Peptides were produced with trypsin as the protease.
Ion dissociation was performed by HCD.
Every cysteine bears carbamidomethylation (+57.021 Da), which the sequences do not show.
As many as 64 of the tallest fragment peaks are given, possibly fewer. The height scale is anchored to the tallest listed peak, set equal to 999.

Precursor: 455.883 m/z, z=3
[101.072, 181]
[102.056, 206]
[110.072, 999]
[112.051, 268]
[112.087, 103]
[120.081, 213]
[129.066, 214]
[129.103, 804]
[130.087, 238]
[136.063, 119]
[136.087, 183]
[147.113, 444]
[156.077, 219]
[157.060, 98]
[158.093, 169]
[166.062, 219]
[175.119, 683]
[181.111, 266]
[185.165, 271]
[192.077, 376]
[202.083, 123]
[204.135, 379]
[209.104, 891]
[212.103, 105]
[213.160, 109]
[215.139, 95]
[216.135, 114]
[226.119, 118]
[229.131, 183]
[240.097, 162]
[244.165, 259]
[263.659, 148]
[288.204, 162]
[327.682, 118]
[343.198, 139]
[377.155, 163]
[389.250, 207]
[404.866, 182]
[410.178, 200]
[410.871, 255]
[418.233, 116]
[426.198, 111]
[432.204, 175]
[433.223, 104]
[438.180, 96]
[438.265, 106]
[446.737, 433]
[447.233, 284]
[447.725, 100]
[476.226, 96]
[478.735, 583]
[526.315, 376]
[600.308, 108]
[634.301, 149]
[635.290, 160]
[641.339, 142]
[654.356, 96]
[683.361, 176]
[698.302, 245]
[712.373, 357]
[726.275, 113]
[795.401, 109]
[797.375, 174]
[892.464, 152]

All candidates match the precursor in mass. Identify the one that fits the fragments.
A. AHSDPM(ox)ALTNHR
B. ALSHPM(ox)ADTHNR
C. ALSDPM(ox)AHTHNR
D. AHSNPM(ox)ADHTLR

Answer: D, AHSNPM(ox)ADHTLR. b and y ions matched in the spectrum: 3 for A, 1 for B, 1 for C and 10 for D.

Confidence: almost certain, 99%
Labelled peaks: immonium H at 110.072; b2 at 209.104; y1 at 175.119; y8^2 at 478.735; y8-CH4SO^2 at 446.737; y4 at 526.315; y6 at 712.373; a2 at 181.111; y3 at 389.250; b4 at 410.178; y11^3 at 432.204; y1-NH3 at 158.093; y2 at 288.204; y8-CH4SO at 892.464; y4^2 at 263.659; y5 at 641.339; immonium R-NH3 at 112.087